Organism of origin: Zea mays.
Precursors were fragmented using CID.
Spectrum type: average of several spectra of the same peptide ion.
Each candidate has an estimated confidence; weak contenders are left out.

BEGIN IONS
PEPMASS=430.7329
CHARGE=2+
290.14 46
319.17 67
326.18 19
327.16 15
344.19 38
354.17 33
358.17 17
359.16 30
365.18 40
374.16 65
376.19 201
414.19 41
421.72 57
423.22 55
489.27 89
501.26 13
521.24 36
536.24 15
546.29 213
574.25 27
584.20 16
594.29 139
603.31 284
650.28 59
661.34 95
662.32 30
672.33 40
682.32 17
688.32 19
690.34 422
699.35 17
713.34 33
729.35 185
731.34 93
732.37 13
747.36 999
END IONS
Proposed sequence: IGSGGLGSGR
Probability: 99%
Modified residues: none | Theoretical neutral mass: 859.4512 Da
Marked peaks: 747.36 (y9); 690.34 (y8); 603.31 (y7); 546.29 (y6); 376.19 (y4); 729.35 (y9-H2O); 489.27 (y5); 319.17 (y3); 421.72 (precursor-H2O++); 365.18 (y9-H2O++); 672.33 (y8-H2O); 354.17 (b5-H2O); 359.16 (y4-NH3); 358.17 (y4-H2O)